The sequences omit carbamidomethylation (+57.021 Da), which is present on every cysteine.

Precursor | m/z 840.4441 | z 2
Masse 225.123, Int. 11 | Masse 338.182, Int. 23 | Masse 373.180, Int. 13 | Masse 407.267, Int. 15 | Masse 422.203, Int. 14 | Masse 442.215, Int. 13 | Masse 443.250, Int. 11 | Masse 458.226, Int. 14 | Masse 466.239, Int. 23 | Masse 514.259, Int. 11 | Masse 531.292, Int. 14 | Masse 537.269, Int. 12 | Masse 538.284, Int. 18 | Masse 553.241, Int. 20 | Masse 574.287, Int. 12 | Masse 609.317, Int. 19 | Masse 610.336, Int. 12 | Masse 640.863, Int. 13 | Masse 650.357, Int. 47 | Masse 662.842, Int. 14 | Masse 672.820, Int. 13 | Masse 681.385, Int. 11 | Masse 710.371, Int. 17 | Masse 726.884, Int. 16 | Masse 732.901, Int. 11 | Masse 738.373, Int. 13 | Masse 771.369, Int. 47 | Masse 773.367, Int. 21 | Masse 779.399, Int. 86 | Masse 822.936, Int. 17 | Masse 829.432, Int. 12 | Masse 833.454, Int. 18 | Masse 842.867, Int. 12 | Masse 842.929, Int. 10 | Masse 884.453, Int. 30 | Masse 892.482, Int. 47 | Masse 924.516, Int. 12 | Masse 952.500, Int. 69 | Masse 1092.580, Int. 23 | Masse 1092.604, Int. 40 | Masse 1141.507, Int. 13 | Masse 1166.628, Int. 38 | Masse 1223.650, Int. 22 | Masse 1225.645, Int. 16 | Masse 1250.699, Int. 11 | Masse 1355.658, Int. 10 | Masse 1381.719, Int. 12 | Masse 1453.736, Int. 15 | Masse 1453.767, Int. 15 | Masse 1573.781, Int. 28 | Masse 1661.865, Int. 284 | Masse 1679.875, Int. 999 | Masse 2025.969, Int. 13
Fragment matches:
1679.875	precursor
779.399	y6
771.369	b7-NH3
650.357	y5
892.482	y7
1092.604	y8
884.453	b8-NH3
338.182	y2
466.239	y3
1223.650	y9
538.284	y8-NH3^2
726.884	y12^2
662.842	y10^2
1381.719	y11
537.269	y4
Peptide: QVAGTMK(lac)LELAQYR [fair, 75%]

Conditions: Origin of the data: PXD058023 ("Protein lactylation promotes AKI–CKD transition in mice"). Taxon: Mus musculus. The sample: material: kidney. The proteins were cleaved with trypsin. Source instrument: timsTOF Pro. The peak lists were processed by MaxQuant, which moves fragments of known charge to their 1+ m/z.